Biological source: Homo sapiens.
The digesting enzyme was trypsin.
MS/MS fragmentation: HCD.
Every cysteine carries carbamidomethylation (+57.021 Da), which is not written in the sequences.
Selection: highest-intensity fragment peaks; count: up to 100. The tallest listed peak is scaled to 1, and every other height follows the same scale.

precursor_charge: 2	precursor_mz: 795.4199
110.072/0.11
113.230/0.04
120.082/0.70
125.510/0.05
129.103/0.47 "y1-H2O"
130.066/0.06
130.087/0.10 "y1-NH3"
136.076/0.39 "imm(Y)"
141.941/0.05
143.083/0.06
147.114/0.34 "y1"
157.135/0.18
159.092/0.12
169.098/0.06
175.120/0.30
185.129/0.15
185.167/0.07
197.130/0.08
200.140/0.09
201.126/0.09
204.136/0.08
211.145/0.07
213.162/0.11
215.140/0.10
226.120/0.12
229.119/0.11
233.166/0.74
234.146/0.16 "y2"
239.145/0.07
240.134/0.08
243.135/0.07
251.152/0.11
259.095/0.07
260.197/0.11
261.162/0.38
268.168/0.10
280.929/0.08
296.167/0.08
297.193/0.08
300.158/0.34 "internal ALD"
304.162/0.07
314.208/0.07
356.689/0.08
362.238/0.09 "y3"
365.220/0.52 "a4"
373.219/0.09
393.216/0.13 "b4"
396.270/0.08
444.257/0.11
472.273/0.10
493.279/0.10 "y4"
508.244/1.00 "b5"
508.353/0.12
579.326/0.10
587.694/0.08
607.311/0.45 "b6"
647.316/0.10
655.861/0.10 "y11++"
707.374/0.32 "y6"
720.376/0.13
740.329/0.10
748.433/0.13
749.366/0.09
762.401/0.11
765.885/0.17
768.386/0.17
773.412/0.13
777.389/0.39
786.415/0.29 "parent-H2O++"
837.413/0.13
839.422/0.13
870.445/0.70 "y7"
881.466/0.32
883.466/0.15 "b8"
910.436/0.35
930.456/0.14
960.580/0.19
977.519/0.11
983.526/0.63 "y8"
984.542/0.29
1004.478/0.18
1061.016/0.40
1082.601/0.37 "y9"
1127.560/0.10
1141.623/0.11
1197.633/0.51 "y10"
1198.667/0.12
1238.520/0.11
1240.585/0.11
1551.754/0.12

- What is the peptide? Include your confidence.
  [Gln->pyro-Glu]-QPALDVLYDVMKSK
Certainty: high

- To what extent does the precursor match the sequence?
  The m/z calculates to 795.4158, so the error is +5.1 ppm.

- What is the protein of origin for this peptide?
  Eukaryotic translation initiation factor 3 subunit A (EIF3A, Q14152), residues 25 to 38.